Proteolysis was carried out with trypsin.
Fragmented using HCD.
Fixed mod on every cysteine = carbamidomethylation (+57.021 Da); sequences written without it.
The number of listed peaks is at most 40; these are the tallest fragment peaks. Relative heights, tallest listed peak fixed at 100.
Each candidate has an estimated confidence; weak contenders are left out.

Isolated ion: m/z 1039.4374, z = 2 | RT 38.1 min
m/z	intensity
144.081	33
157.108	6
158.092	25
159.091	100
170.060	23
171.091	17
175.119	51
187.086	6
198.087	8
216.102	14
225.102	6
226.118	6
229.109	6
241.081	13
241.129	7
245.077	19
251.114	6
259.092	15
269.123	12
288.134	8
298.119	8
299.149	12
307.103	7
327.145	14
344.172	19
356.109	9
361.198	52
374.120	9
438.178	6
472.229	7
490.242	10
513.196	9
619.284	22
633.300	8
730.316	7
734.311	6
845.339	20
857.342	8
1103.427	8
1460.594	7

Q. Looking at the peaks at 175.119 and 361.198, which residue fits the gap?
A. The spacing of 186.079 matches tryptophan (W), whose residue mass is 186.079.

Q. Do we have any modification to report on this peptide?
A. Negative.

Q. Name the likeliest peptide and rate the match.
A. WEREEDEEQVEEEWR
Assignment confidence: 99%

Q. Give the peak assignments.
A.
m/z 157.108: y1-18
m/z 158.092: y1-17
m/z 159.091: imm(W)
m/z 175.119: y1
m/z 241.081: int EE-18
m/z 245.077: int ED
m/z 259.092: int EE
m/z 288.134: a2
m/z 298.119: b2-18
m/z 344.172: y2-17
m/z 356.109: int EED-18
m/z 361.198: y2
m/z 374.120: int EED
m/z 472.229: b3
m/z 490.242: y3
m/z 619.284: y4
m/z 730.316: b5
m/z 845.339: b6
m/z 1103.427: b8

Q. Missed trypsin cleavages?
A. 1, located after R3.

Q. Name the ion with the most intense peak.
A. What appears at m/z 159.091 is imm(W), namely the immonium ion of tryptophan.

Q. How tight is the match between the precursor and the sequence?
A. That is an error of -2.8 ppm, since the calculated m/z is 1039.4403.

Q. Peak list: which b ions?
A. b3, b5, b6 and b8.